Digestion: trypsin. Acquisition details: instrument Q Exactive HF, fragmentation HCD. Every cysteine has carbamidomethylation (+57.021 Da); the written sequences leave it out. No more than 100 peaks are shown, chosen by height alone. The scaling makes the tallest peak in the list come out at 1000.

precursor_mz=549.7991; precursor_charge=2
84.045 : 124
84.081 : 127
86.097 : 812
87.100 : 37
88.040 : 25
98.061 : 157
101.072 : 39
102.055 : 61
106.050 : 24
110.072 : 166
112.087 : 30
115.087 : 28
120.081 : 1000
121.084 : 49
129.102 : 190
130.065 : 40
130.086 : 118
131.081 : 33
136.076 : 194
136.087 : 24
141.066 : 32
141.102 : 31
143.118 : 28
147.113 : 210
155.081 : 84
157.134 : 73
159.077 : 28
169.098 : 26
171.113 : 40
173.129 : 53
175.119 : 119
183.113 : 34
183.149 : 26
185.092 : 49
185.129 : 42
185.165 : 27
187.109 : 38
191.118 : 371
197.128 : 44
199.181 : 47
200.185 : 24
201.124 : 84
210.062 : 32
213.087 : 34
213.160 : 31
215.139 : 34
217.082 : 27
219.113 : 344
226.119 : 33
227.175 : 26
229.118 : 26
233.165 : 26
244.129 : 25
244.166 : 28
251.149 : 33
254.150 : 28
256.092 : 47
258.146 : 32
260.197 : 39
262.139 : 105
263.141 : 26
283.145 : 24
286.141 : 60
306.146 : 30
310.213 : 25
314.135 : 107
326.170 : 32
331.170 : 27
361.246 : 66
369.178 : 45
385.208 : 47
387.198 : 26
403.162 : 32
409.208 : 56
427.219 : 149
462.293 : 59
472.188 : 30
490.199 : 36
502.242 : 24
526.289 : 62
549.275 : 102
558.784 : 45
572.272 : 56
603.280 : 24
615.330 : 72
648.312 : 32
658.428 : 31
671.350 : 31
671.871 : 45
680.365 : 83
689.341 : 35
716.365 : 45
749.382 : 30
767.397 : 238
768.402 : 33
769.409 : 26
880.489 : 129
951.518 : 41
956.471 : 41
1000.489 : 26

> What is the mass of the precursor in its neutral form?
1097.584 Da [(m/z − 1.00728) × 2].

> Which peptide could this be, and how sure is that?
1. FAISSMTTLK (99%)

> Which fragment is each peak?
imm. K-NH3 at 84.08; imm. L/I at 86.10; imm. L/I iso1 at 87.10; imm. F at 120.08; imm. F iso1 at 121.08; y1-H2O at 129.10; y1-NH3 at 130.09; y1 at 147.11; internal AI-CO at 157.13; internal IS-CO at 173.13; internal IS-H2O at 183.11; internal AI at 185.13; a2 at 191.12; internal TL-H2O at 197.13; internal IS at 201.12; internal TL at 215.14; b2 at 219.11; y2 at 260.20; y3 at 361.25; y4 at 462.29; y6 at 680.37; y7-H2O at 749.38; y7 at 767.40; y7 iso1 at 768.40; y7 iso2 at 769.41; y8 at 880.49; y9 at 951.52